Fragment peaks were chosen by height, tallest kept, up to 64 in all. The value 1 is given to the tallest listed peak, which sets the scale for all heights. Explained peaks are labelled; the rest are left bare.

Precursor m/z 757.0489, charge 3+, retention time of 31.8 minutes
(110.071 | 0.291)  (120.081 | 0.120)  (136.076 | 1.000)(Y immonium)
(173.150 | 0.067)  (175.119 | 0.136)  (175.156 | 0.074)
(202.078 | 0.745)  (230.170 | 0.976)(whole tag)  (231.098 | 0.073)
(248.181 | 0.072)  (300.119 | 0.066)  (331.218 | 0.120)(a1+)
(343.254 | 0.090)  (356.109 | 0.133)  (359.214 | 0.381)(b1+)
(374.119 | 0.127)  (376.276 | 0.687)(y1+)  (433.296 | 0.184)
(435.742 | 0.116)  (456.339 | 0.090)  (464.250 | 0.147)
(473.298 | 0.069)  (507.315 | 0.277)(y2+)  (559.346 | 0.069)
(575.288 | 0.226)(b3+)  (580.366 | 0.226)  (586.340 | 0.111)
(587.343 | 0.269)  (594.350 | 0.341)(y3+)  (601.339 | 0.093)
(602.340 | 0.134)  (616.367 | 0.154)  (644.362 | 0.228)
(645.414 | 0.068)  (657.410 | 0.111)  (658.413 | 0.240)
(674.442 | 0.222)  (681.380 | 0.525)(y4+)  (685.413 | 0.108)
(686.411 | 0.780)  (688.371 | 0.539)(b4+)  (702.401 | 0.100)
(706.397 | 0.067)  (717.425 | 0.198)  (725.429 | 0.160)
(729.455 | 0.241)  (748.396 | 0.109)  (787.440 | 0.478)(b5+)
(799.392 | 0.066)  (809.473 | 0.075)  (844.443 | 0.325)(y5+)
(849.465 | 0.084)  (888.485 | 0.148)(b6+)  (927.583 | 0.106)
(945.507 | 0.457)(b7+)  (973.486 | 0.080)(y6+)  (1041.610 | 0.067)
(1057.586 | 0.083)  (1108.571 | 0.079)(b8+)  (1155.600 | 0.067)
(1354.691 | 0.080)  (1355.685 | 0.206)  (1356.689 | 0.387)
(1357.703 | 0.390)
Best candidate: (tmt)-ESELVTGYSTEYSSMK(tmt) (prob. 99%)
Modified residues: a TMT 6/10/11-plex tag on the N-terminus and a TMT 6/10/11-plex tag on K16
Mass error: +0.5 ppm
Intensity explained: 46%
Bond coverage: 13 of 15
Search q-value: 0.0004
Observed mass: 2268.125 Da

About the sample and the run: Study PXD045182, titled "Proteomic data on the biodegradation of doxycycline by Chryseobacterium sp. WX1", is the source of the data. Sample organism: Chryseobacterium sp. P567. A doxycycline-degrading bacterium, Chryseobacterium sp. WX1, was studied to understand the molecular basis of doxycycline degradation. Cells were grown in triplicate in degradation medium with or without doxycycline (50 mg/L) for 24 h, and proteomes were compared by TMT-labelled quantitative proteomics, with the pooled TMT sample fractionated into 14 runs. The sample: strain: WX1; material: cells; time: 24 h; medium: doxycycline degradation medium. Digestion protease: trypsin. MS2 spectra: HCD, acquired on Orbitrap Exploris 480.